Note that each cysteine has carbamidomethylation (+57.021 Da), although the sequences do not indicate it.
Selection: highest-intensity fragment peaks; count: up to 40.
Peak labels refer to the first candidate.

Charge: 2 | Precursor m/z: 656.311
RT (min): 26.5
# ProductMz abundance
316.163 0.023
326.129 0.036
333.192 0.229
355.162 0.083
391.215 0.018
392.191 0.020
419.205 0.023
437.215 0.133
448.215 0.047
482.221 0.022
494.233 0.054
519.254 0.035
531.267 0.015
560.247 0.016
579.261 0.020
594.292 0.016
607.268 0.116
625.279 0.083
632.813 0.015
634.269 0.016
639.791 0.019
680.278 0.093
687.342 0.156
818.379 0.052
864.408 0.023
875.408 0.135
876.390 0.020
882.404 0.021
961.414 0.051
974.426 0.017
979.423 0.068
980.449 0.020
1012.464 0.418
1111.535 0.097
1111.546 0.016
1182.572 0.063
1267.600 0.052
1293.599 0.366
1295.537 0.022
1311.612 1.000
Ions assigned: 333.19 -> y2 +WK | 448.22 -> y3 +D | 519.25 -> y4 +A | 687.34 -> y6 +PA | 818.38 -> y7 +M | 875.41 -> y8 +G | 1012.46 -> y9 +H | 1111.54 -> y10 +V | 1182.57 -> y11 +A | 437.22 -> b4 | 494.23 -> b5 +G | 625.28 -> b6 +M | 864.41 -> b9 +PAA | 979.42 -> b10 +D | 316.16 -> y2-17 | 419.21 -> b4-18 | 607.27 -> b6-18 | 961.41 -> b10-18 | 1311.61 -> precursor | 326.13 -> int(HGM) | 355.16 -> int(PAAD)
Peptide: EAVHGMPAADWK (99%)
Modifications: none
Molecular formula: C58H86N16O17S
Calculated mass: 1310.6078 Da
Intensity explained: 78%
Bonds covered: 9 of 11

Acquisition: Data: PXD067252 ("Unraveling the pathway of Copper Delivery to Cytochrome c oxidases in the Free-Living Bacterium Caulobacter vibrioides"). The sample derives from Caulobacter vibrioides NA1000. Sample details: strain: NA1000; material: whole cells. Peptides were generated by digestion with trypsin. These spectra were measured on timsTOF Pro.